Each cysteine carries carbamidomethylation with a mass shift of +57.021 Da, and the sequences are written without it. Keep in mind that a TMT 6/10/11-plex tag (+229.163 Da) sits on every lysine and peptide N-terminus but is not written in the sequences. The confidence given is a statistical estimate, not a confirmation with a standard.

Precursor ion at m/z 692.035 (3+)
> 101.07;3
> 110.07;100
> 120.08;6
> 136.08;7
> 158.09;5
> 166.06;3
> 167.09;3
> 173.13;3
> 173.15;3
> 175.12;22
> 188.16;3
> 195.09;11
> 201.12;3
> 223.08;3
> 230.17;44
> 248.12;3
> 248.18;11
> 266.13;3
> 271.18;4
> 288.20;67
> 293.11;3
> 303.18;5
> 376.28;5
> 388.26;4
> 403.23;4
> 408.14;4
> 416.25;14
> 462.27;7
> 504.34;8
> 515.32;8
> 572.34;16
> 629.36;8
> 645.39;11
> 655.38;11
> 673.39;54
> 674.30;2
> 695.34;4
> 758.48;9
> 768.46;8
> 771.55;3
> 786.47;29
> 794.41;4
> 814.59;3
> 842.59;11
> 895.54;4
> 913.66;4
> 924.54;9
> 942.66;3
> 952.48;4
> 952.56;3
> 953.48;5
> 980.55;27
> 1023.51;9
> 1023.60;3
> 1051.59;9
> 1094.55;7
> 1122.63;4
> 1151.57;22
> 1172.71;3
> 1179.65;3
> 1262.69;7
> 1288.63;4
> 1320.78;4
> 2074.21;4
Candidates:
  WVGTIHGAAGTVYEDLR, high, 99%
Mods: only the fixed ones | Molecular formula: C91[13C]4H145N24[15N]O27 | Theoretical neutral mass: 2073.0846 Da | Cleavages seen: 15 of 16 | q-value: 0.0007 | From protein: Ubiquitin-conjugating enzyme E2 C (UBE2C, O00762) | Residues: 62-78 | Neutral mass: 2073.083 Da
Assigned peaks:
immonium H: 110.07
immonium Y: 136.08
y1-NH3: 158.09
internal HG-CO: 167.09
internal TV-CO: 173.13
y1: 175.12
internal HG: 195.09
internal TV: 201.12
whole tag: 230.17
internal HGA: 266.13
y2-NH3: 271.18
y2: 288.20
internal YE: 293.11
a1: 388.26
y3: 403.23
internal YED: 408.14
b1: 416.25
b6++: 462.27
b2: 515.32
b3: 572.34
a4: 645.39
b4-H2O: 655.38
b4: 673.39
y5: 695.34
a5: 758.48
b5-H2O: 768.46
b5: 786.47
y6: 794.41
y8: 952.48
a7: 952.56
b7: 980.55
y9: 1023.51
a8: 1023.60
b8: 1051.59
y10: 1094.55
b9: 1122.63
y11: 1151.57
b10: 1179.65
b11-H2O: 1262.69
y12: 1288.63

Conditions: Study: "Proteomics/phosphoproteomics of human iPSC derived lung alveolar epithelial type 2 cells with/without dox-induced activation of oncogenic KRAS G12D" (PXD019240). The sample was taken from Homo sapiens. Recorded for this sample: strain: iPSC line with NKX2-1 GFP and SFTPC tdTomato reporters; material: iPSC-derived alveolar epithelial type 2 cells; genotype: doxycycline-inducible KRAS G12D in AAVS1; extract: whole proteome; tmt mix: doxycycline vs vehicle. Digestion was done with trypsin. Instrument used: Q Exactive HF-X. Processing: isotope clusters collapsed and converted to charge 1; other peaks left as measured.